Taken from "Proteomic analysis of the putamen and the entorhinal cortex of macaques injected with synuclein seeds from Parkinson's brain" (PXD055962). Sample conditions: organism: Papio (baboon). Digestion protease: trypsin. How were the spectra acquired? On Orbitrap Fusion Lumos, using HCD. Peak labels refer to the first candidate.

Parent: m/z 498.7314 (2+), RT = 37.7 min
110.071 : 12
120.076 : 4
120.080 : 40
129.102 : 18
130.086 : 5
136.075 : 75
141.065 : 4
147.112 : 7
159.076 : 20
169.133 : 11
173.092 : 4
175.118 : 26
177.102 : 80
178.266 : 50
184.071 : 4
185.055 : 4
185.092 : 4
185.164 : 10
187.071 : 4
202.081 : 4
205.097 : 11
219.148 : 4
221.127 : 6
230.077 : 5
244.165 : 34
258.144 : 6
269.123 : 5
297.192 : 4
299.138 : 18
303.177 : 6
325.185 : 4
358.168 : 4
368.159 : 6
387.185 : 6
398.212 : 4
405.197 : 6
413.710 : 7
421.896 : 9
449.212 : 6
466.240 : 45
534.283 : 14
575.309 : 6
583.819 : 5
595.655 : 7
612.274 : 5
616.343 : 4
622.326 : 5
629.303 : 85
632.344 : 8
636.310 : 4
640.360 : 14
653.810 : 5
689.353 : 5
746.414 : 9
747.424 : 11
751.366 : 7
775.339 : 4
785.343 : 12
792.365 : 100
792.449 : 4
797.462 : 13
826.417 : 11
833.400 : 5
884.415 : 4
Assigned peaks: [(175.118, "y1 +R"), (303.177, "y2 +Q"), (466.240, "y3 +Y"), (629.303, "y4 +Y"), (792.365, "y5 +Y"), (205.097, "b2 +GF"), (368.159, "b3 +Y"), (449.212, "y3-NH3"), (612.274, "y4-NH3"), (775.339, "y5-NH3"), (177.102, "a2"), (120.080, "imm(F)"), (136.075, "imm(Y)")]
Best match: GFYYYQR (confident, 99%)
Precursor mass error: -1.9 ppm
Intensity explained: 52%
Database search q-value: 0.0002
Observed mass: 995.448 Da